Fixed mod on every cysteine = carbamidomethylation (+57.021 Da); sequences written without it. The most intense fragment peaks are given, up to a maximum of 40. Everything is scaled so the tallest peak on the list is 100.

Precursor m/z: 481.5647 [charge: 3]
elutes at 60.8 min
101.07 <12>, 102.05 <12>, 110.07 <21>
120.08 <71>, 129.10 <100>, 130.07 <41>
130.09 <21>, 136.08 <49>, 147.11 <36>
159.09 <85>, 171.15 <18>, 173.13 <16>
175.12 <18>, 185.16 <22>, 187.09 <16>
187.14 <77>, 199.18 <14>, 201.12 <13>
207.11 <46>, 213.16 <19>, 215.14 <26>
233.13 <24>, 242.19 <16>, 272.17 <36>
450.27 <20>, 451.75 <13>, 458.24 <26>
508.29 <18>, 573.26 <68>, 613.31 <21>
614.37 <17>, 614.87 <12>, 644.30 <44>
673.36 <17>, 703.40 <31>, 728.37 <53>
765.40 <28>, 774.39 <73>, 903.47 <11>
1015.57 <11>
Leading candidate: QHSLFWADGEPR, probability 0.99
Modified residues: none
Formula: C65H91N19O19
Error: -1.1 ppm
Share of listed intensity explained: 33%
Bond coverage: 6 of 11
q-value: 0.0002
Source protein: Lamin tail domain-containing protein (DWX27_04505, A0A415A8L3)
Location: 99-110
Observed mass: 1441.672 Da
Marked peaks:
101.07  a1
102.05  immonium E
110.07  immonium H
120.08  immonium F
159.09  immonium W
175.12  y1
272.17  y2
458.24  y4
573.26  y5
613.31  b5
644.30  y6

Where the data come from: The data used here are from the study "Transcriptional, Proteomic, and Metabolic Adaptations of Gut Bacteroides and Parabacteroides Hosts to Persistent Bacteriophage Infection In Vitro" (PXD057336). Proteins were digested with trypsin. These are HCD spectra acquired on Orbitrap Exploris 480.